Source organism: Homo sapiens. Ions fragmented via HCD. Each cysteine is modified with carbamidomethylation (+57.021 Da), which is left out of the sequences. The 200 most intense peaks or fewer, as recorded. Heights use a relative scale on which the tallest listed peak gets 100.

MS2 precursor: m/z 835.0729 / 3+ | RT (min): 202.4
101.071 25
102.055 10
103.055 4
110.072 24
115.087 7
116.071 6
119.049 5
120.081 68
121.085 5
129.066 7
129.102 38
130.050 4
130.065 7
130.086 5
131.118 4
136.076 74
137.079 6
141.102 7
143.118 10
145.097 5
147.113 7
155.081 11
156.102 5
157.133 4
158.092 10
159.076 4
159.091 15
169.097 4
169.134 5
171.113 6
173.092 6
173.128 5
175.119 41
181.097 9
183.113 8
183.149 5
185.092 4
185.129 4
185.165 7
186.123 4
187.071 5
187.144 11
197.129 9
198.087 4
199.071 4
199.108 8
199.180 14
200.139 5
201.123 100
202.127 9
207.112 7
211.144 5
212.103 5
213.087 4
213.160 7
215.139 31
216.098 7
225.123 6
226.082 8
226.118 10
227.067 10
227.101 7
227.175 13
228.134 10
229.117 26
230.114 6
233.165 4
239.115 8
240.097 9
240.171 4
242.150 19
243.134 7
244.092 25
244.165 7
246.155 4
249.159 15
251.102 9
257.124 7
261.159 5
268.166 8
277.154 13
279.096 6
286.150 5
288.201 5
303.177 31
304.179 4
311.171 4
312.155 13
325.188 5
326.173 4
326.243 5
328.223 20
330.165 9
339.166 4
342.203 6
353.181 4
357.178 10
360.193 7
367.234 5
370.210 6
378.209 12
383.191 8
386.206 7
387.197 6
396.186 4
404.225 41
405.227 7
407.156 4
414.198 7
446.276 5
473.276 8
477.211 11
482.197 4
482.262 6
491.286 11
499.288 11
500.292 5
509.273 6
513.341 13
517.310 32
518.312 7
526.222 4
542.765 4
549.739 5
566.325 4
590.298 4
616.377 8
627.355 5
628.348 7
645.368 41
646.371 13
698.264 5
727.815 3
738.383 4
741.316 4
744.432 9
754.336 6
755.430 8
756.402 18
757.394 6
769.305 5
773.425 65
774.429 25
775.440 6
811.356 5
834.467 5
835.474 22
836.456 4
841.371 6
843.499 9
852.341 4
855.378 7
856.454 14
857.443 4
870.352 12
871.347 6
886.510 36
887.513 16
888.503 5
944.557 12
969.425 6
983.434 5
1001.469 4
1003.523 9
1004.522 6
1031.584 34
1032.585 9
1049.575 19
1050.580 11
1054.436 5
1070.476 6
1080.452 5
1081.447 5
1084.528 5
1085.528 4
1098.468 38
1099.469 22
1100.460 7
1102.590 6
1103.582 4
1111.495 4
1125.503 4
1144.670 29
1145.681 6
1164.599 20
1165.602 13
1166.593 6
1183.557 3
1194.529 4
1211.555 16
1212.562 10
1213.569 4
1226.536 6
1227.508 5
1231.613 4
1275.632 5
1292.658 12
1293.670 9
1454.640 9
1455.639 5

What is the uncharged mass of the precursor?
Result 2502.197 Da; calc: (m/z − 1.00728) × 3.

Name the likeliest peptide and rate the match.
DITATN(deam)HTNEIQDYLQQLTGAR (confidence 0.98)

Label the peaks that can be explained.
101.071 immonium Q; 102.055 immonium E; 110.072 immonium H; 129.066 GA internal; 136.076 immonium Y; 137.079 immonium Y M+1; 145.097 TA-CO internal; 155.081 TA-H2O internal; 158.092 y1-NH3; 159.076 TG internal; 173.092 TA internal; 175.119 y1; 187.144 IT-CO internal; 197.129 IT-H2O internal; 198.087 TN-H2O internal; 201.123 a2; 202.127 a2 M+1; 212.103 TGA-H2O internal; 215.139 IT internal; 216.098 TN internal; 225.123 EI-H2O internal; 226.082 NE-H2O internal; 229.117 b2; 230.114 TGA internal; 239.115 HT internal; 242.150 IQ internal; 243.134 EI internal; 244.092 NE internal; 246.155 y2; 249.159 YL-CO internal; 251.102 DY-CO internal; 257.124 QQ internal; 277.154 YL internal; 279.096 DY internal; 286.150 y3-NH3; 303.177 y3; 304.179 y3 M+1; 312.155 b3-H2O; 330.165 b3; 339.166 NEI-H2O internal; 357.178 NEI internal; 370.210 LQQ internal; 378.209 y7-H2O++; 383.191 b4-H2O; 387.197 y4-NH3; 404.225 y4; 405.227 y4 M+1; 407.156 QDY internal; 482.197 HTNE internal; 517.310 y5; 518.312 y5 M+1; 549.739 b10++; 627.355 y6-H2O; 645.368 y6; 646.371 y6 M+1; 754.336 b7; 756.402 y7-NH3; 773.425 y7; 774.429 y7 M+1; 855.378 b8; 886.510 y8; 887.513 y8 M+1; 969.425 b9; 1049.575 y9; 1050.580 y9 M+1; 1070.476 a10; 1080.452 b10-H2O; 1081.447 b10-NH3; 1098.468 b10; 1099.469 b10 M+1; 1164.599 y10; 1165.602 y10 M+1; 1183.557 a11; 1194.529 b11-NH3; 1211.555 b11; 1212.562 b11 M+1; 1213.569 b11 M+2; 1275.632 y11-NH3; 1292.658 y11; 1293.670 y11 M+1; 1454.640 b13; 1455.639 b13 M+1

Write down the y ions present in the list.
y1, y2, y3, y4, y5, y6, y7, y8, y9, y10 and y11.